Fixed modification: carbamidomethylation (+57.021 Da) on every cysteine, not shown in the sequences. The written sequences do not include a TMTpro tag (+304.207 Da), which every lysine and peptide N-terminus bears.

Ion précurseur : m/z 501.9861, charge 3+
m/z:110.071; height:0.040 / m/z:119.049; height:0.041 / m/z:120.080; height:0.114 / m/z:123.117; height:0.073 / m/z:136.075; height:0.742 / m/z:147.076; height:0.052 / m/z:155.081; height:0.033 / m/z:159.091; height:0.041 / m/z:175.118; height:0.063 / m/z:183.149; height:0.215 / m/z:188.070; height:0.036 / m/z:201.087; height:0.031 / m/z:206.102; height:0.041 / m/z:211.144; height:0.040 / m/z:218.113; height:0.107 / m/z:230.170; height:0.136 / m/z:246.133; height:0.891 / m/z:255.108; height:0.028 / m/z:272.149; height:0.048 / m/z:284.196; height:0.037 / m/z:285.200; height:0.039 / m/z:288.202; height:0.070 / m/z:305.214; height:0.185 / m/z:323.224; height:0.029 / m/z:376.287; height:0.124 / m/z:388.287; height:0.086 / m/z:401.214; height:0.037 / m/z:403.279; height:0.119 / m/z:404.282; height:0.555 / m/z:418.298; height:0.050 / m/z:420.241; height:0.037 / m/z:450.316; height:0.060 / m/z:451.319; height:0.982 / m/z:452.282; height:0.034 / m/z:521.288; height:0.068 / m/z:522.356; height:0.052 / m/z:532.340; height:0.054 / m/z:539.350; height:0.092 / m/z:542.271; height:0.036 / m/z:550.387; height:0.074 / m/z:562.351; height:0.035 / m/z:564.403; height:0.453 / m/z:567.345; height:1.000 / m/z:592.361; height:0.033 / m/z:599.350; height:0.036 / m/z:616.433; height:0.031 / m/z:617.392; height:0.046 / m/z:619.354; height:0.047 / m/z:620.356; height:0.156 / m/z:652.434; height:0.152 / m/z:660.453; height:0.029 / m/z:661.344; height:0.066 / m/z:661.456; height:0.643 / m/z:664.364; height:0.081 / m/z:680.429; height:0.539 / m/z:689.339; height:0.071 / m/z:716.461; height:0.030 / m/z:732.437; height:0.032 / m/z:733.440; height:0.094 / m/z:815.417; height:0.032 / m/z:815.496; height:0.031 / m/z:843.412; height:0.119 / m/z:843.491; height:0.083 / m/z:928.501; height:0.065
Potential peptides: {"VYIYPLK": "98%"}
Error: +0.5 ppm | Intensity explained: 61% | Bonds covered: 6 of 6 | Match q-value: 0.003 | Precursor neutral mass: 1502.936 Da
Identified fragments:
imm(Y) 136.075
int(PL-CO) 183.149
int(PL) 211.144
tag ion 305.214
a1+ 376.287
b1+ 404.282
y1+ 451.319
a2+ 539.350
y2+ 564.403
b2+ 567.345
a3+ 652.434
y3+ 661.456
b3+ 680.429
a4+ 815.496
b4+ 843.491

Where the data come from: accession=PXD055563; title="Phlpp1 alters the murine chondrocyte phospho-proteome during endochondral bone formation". Sample: Mus musculus. The sample: material: chondrocytes; extract: total protein (unenriched); fraction: 12. Enzyme used for proteolysis: trypsin. The instrument used was Orbitrap Fusion Lumos.